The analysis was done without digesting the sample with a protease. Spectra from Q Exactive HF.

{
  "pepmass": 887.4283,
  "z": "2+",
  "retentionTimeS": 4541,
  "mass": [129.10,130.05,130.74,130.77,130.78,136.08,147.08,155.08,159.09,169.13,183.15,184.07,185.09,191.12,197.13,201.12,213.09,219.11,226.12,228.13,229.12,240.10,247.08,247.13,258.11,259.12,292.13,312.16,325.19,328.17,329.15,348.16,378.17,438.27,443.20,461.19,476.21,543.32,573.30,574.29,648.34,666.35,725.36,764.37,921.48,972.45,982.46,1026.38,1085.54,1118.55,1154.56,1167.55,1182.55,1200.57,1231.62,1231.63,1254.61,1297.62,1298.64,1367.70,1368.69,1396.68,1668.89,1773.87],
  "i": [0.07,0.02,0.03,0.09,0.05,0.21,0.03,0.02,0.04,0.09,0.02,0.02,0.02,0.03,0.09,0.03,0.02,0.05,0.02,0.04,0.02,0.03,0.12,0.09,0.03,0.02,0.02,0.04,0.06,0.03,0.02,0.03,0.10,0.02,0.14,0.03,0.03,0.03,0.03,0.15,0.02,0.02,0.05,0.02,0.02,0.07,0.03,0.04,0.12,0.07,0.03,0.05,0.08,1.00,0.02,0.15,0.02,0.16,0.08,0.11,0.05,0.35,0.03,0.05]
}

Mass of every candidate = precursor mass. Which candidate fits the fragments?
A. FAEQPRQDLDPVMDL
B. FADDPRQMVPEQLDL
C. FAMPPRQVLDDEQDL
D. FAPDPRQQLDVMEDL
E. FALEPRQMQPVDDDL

Answer: A, FAEQPRQDLDPVMDL.

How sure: almost certain, 99%
Peaks accounted for: b10 (1200.57), b12 (1396.68), b11 (1297.62), y5 (574.29), internal DPVM (443.20), b9 (1085.54), internal MD (247.08), y3 (378.17), internal PV (197.13), y2 (247.13), internal PV-CO (169.13), b10-H2O (1182.55), y11 (1298.64), b8 (972.45), internal PRQDLD (725.36), a12 (1368.69), b2 (219.11), internal DPV (312.16), a2 (191.12), b3 (348.16), internal EQ-H2O (240.10), internal EQ (258.11), internal PVM (328.17), b4 (476.21), internal DP-CO (185.09), y2-H2O (229.12), b13^2 (764.37), internal DP (213.09), internal AEQ (329.15), internal QP (226.12)